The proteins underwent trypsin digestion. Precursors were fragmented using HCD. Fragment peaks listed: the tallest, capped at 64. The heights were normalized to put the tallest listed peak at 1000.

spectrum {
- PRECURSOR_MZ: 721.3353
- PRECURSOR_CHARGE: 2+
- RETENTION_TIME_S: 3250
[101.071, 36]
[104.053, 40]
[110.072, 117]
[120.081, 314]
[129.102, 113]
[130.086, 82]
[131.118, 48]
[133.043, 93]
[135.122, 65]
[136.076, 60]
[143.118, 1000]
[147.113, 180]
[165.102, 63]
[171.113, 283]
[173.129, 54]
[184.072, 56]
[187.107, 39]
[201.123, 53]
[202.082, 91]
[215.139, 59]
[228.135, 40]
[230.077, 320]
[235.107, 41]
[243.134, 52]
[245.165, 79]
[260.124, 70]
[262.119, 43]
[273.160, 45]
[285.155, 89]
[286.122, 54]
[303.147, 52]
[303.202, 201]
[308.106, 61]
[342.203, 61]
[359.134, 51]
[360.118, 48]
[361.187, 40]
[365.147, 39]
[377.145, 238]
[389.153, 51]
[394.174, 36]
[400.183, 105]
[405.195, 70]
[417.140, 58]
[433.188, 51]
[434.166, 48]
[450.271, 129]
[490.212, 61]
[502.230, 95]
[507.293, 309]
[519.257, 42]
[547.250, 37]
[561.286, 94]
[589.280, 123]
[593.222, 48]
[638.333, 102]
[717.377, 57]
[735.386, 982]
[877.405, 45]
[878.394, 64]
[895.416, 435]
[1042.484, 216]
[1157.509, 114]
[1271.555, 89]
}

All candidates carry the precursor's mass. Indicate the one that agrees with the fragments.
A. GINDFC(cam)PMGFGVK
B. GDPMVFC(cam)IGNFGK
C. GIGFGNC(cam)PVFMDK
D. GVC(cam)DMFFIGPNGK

A, peptide GINDFC(cam)PMGFGVK.

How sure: 99%
Explained peaks:
mz,ion
104.053,immonium M
120.081,immonium F
129.102,y1-H2O
130.086,y1-NH3
133.043,immonium C(cam)
143.118,a2
147.113,y1
171.113,b2
202.082,int ND-CO
228.135,int IN
230.077,int ND
262.119,int GFG
285.155,b3
286.122,int PMG
303.202,y3
308.106,int FC(cam)
361.187,int GFGV
377.145,int NDF
400.183,b4
433.188,int PMGF
450.271,y4
490.212,int PMGFG
507.293,y5
519.257,a5
547.250,b5
589.280,int PMGFGV
638.333,y6
735.386,y7
878.394,y8-NH3
895.416,y8
1042.484,y9
1157.509,y10
1271.555,y11